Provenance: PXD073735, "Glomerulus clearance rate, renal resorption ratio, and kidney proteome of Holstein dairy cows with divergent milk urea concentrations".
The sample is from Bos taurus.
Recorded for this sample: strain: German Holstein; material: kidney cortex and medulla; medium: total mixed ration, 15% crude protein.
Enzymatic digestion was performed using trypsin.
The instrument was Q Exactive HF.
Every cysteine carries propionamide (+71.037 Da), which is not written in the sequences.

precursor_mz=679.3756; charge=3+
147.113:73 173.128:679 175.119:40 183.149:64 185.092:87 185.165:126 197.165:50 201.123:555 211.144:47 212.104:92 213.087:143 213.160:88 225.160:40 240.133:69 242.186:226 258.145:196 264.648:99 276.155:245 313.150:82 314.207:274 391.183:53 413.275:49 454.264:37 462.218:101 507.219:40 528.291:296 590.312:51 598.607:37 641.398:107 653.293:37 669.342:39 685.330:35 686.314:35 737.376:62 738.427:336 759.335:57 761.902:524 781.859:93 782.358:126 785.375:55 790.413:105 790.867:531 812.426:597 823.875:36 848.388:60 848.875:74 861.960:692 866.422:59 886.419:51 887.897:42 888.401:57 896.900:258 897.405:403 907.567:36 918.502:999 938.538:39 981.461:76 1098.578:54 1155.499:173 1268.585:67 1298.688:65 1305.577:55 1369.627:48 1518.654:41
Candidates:
  TVIVTPSQ(+0.98)RDTVPLPAGGAR: probable
Elemental formula: C88H150N26O29
Monoisotopic mass: 2035.1062 Da
Mass error: -0.6 ppm
Share of listed intensity explained: 57%
Cleavages seen: 8 of 19
Neutral mass: 2035.105 Da
Assigned peaks:
173.128  a2
175.119  y1
183.149  PL-CO internal
185.092  PS internal
185.165  VI-CO internal
201.123  b2
211.144  PL internal
213.160  VI internal
264.648  y6++
314.207  b3
413.275  b4
528.291  y6
686.314  PSQ(+0.98)RDT internal
738.427  y8
761.902  y15++
812.426  y16++
861.960  y17++
918.502  y18++
938.538  y10
1098.578  b10
1298.688  b12